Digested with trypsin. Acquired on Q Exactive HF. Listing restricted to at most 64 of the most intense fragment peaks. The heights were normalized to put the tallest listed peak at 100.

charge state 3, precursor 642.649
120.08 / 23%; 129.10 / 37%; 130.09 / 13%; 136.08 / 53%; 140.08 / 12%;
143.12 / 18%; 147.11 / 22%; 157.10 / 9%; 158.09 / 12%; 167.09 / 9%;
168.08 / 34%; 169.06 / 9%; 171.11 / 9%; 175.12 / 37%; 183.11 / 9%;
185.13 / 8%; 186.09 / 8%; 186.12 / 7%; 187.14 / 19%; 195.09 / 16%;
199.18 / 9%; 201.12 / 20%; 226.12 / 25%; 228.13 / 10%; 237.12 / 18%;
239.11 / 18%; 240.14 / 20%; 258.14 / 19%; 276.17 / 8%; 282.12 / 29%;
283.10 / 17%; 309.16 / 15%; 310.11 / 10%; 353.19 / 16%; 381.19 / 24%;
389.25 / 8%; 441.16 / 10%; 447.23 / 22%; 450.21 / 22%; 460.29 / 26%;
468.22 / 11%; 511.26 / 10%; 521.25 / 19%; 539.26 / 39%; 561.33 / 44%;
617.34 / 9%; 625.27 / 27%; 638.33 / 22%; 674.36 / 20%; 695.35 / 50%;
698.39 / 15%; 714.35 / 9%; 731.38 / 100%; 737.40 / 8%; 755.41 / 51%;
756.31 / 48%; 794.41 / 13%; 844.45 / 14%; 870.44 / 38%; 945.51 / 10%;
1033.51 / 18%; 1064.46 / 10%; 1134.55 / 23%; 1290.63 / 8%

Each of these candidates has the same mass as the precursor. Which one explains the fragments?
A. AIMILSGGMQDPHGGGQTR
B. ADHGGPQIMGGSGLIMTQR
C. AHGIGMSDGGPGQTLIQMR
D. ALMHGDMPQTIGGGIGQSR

Candidate D, ALMHGDMPQTIGGGIGQSR.

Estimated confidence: confident
Matched peaks: y8 (731.38) | b7 (756.31) | y1 (175.12) | b6 (625.27) | y4 (447.23) | y7 (674.36) | y9 (844.45) | y1-NH3 (158.09) | int. MHGD (441.16) | int. IGG (228.13) | int. HGD (310.11) | y10 (945.51) | b10-H2O (1064.46) | y6 (617.34) | y8-NH3 (714.35) | b2 (185.13)